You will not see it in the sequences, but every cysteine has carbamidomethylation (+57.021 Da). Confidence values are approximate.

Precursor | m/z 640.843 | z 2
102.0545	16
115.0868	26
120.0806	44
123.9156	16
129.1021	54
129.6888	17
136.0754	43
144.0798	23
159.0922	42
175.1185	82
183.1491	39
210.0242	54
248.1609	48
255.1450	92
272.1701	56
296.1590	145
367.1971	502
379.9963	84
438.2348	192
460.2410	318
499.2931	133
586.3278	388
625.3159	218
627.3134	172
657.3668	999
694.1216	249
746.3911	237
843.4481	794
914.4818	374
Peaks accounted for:
ion	m/z
W immonium	159.09
y1	175.12
y2-NH3	255.15
y2	272.17
b3	296.16
b4	367.20
b5	438.23
y5	499.29
y6	586.33
y7	657.37
y8	843.45
y9	914.48
Sequences that fit:
1) [Gln->pyro-Glu]-QALAAWASGGLPR | 99%
PTMs: cyclisation to pyroglutamate on the N-terminus | Chemical formula: C58H89N17O16 | Matched intensity: 70% | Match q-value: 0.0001 | Order taken from the database: Q1-L3, G9-L11

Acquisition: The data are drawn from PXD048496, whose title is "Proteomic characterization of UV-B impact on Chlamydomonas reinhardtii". The sample under study is from Chlamydomonas reinhardtii. Sample conditions: material: cells, membrane-enriched pellet; treatment: UV-B; time: 16 h; medium: High Salt Medium. Peptides were generated by digestion with trypsin. Which instrument? Q Exactive HF.